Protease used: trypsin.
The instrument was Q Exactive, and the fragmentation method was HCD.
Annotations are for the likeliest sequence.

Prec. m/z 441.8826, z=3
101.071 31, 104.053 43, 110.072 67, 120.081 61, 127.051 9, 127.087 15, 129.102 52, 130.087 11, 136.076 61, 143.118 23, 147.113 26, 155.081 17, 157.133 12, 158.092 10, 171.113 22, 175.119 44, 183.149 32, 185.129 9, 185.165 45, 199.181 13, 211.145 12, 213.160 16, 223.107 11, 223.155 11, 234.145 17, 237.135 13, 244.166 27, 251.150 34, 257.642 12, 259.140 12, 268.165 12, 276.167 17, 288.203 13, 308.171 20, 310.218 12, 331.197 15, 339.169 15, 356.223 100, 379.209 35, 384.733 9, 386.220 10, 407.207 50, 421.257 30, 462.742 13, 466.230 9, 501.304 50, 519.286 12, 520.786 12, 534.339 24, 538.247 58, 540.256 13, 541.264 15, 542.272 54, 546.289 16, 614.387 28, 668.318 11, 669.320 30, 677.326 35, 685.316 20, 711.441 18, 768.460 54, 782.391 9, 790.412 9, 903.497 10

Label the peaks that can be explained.
175.119: y1
276.167: y2
407.207: y3
538.247: y4
685.316: y5
251.150: b2
379.209: b3
542.272: b4
158.092: y1-NH3
259.140: y2-NH3
223.155: a2
101.071: immonium Q
104.053: immonium M
110.072: immonium H
120.081: immonium F
136.076: immonium Y

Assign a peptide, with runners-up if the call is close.
LHQYPFMMTR (secure, 99%)

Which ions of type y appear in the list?
y1, y2, y3, y4 and y5.

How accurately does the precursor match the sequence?
m/z (calc) = 441.8827; error = -0.3 ppm.

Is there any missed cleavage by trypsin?
No.

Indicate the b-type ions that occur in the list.
b2, b3 and b4.